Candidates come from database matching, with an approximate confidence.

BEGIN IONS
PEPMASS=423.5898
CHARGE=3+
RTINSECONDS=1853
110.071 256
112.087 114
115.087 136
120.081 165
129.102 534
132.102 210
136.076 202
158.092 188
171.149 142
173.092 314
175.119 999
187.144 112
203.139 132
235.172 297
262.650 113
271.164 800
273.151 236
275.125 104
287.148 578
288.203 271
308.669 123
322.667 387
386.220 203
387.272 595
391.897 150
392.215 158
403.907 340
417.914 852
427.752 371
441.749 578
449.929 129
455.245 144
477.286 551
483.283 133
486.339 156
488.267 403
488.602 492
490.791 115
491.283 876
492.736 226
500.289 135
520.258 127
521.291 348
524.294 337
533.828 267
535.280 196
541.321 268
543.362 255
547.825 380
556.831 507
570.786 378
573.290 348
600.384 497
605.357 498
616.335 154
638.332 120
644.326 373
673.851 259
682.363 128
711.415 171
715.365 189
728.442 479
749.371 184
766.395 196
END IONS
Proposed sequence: RLRDQGGVVLR [0.99]
Theoretical neutral mass: 1267.7473 Da | Mass error: +0.2 ppm | Explained intensity: 45% | Protein: Bromodomain-containing protein 1 (BRD1, O95696) | Location: 654-664 | Order taken from the database: R3-D4
Assigned peaks:
- immonium R-NH3, 112.087
- y1-NH3+, 158.092
- y1+, 175.119
- b4-NH3++, 262.650
- b4++, 271.164
- y2+, 288.203
- y3+, 387.272
- b7++, 392.215
- p-NH3+++, 417.914
- b8++, 441.749
- y4+, 486.339
- b9++, 491.283
- y9++, 500.289
- b4-NH3+, 524.294
- b4+, 541.321
- y5+, 543.362
- b10++, 547.825
- y10++, 556.831
- y6+, 600.384
- y7-NH3+, 711.415
- y7+, 728.442
- b7-NH3+, 766.395

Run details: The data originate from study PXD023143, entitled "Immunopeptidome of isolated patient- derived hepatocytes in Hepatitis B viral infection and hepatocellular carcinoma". Organism of origin: Homo sapiens. Sample conditions: extract: HLA-I bound peptides (immunoprecipitation). Peptides analyzed as is, no protease digest. Instrument: Orbitrap Fusion Lumos, HCD.